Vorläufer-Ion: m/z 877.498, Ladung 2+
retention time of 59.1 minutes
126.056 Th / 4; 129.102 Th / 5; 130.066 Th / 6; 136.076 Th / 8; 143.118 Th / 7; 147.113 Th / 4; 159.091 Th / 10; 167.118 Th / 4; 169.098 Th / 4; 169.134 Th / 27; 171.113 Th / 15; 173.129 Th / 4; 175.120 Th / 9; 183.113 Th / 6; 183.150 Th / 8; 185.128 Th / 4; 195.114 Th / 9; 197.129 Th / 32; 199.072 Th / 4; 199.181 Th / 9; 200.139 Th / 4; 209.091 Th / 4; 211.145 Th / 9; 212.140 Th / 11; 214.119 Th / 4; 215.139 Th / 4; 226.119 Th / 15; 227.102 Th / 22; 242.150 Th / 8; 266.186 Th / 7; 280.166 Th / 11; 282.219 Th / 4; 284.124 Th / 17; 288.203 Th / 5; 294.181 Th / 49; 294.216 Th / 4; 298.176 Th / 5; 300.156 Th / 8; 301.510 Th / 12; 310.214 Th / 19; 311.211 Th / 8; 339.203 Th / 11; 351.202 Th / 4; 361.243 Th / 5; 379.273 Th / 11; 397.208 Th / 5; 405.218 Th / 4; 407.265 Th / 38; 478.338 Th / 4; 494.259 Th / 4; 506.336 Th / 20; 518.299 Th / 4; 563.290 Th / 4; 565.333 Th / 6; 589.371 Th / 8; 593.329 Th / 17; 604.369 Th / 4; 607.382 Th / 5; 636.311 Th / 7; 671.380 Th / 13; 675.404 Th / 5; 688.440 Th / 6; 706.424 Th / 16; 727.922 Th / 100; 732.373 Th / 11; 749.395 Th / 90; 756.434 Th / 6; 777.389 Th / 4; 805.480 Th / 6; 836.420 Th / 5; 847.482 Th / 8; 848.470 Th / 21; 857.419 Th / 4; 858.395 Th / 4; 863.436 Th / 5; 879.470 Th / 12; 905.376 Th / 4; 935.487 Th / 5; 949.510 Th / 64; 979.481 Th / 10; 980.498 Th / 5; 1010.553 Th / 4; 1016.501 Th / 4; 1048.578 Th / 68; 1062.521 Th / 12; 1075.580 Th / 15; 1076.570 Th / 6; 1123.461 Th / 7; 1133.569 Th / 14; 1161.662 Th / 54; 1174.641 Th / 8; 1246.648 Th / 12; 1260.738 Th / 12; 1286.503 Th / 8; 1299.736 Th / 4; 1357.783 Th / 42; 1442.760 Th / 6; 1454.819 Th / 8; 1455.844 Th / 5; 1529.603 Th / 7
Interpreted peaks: 288.203 y2, 749.395 y7, 848.470 y8, 949.510 y9, 1048.578 y10, 1161.662 y11, 1260.738 y12, 1357.783 y13, 727.922 y14++, 171.113 b2, 300.156 b3, 397.208 b4, 494.259 b5, 593.329 b6, 805.480 b8, 732.373 y7-NH3, 143.118 a2, 565.333 a6, 167.118 internal PP-CO, 169.134 internal PV-CO, 195.114 internal PP, 197.129 internal PV, 209.091 internal EP-H2O, 227.102 internal EP, 280.166 internal TVP-H2O, 284.124 internal GEP, 294.181 internal PPV, 298.176 internal TVP, 310.214 internal PVI, 407.265 internal PPVI, 506.336 internal PPVIV, 607.382 internal PPVIVT, 136.076 imm(Y)
Shortlist:
  LGEPPVIVTVPGSGYRI: very strong, 99%
PTMs: none
Bond coverage: 10 of 16
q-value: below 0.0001
Protein match: Response regulator transcription factor (OGH68_27980, A0ABY6IFG8)
Organism: Streptomyces peucetius
Residues the ladder does not order: L1-G2, P11-Y15, R16-I17

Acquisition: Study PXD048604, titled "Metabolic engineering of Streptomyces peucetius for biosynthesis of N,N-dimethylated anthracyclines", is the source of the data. Sample species: Streptomyces peucetius subsp. caesius. The digest was prepared with trypsin. Fragmentation: HCD; instrument: Q Exactive HF.